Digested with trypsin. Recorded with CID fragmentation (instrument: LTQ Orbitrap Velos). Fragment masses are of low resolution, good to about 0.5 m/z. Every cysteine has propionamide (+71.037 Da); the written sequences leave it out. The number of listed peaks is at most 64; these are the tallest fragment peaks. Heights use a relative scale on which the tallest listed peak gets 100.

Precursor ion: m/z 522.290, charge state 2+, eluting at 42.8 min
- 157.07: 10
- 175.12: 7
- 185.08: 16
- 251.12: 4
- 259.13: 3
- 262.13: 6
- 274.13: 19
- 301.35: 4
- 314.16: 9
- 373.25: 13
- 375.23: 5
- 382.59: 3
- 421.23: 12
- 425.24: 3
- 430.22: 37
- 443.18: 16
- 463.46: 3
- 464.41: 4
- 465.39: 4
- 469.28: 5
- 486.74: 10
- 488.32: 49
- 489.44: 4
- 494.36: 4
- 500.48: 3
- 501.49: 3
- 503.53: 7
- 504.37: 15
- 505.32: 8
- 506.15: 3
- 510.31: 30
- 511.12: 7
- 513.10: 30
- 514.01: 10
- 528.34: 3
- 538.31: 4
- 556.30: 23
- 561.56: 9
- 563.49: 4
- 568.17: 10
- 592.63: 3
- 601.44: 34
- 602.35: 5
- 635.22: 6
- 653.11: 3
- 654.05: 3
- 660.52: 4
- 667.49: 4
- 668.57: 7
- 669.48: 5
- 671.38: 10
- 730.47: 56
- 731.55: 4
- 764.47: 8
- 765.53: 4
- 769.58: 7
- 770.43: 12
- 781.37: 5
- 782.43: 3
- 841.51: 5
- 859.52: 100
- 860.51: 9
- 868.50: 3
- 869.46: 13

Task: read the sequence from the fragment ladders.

Since the precursor at m/z 522.290 has charge 2+, its neutral mass is 1042.565 Da.

Take water plus a proton (19.018) as the start and read the y series from the C-terminus:
y1 175.12: +156.10 = R
y2 274.13: +99.01 = V
y3 373.25: +99.12 = V
y4 488.32: +115.07 = D
y5 601.44: +113.12 = L/I
y6 730.47: +129.03 = E
y7 859.52: +129.05 = E
Gap between the last y ion and the whole peptide (MH+): 184.05 = a gap consistent with A + L/I, or P + S

In the b series, reading runs from the N-terminus and begins at a proton (1.007):
b2 185.08: +184.07 = a gap consistent with A + L/I, or P + S
b3 314.16: +129.08 = E
b4 443.18: +129.02 = E
b5 556.30: +113.12 = L/I
b6 671.38: +115.08 = D
b7 770.43: +99.05 = V
b8 869.46: +99.03 = V
Beyond the last b ion, up to the whole peptide (MH+, less water): 156.10 = R

Combined: {184.07}EELDVVR. These steps give only the mass of each gap. Leu and Ile weigh the same, so both are written L.

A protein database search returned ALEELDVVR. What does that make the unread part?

The gap of 184.07 is AL, calculated 184.121.
Total: 1042.566 Da calculated, 1042.565 Da from the precursor.

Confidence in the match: 99%
Matched peaks: 157.07 y1-18 or a2, 175.12 y1, 185.08 b2, 274.13 y2, 314.16 b3, 373.25 y3, 421.23 y7-18(2+), 425.24 b4-18, 430.22 y7(2+), 443.18 b4, 486.74 y8(2+), 488.32 y4, 489.44 y4 13C, 513.10 precursor-18(2+), 528.34 a5, 538.31 b5-18, 556.30 b5, 601.44 y5, 602.35 y5 13C, 671.38 b6, 730.47 y6, 731.55 y6 13C, 770.43 b7, 859.52 y7, 860.51 y7 13C, 869.46 b8